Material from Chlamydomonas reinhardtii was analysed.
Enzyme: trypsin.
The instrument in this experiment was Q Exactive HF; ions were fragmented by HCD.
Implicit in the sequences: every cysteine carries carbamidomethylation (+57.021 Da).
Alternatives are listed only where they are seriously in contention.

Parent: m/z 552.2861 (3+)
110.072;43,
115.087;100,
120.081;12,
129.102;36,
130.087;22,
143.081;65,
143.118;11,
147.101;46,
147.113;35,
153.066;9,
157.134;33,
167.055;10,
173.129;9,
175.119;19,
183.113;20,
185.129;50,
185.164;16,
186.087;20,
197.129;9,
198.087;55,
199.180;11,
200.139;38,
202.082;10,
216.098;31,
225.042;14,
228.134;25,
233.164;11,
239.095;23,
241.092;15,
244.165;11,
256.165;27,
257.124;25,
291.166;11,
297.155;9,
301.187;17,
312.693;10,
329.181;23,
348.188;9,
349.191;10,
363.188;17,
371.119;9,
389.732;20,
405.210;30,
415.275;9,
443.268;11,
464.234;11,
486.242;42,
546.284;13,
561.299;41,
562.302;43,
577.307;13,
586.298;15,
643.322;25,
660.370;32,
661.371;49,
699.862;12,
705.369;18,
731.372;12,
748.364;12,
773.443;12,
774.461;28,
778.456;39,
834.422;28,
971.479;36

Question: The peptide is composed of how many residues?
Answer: A total of 15 residues.

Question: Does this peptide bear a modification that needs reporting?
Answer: Nope.

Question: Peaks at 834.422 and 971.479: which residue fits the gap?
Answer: It works out to 137.057, which fits histidine (H) (residue mass 137.059).

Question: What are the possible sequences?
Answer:
1) AANLNSIHEQLTSEK: 99%

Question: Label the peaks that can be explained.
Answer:
115.09: a2
143.08: b2
110.07: H immonium
486.24: y8(2+)
129.10: y1-H2O
971.48: y8
147.11: y1
834.42: y7
257.12: b3
643.32: y11(2+)
130.09: y1-NH3
705.37: y6
363.19: y3
586.30: y10(2+)
546.28: p-H2O(3+)
748.36: y13-NH3(2+)
699.86: y12(2+)
464.23: y4
Apparently also in the isolation window: GSALLVGVGGSGK [z=2] - b3 216.10, y3 291.17, b4 329.18, y4 348.19, y5 405.21, y7 561.30, y8 660.37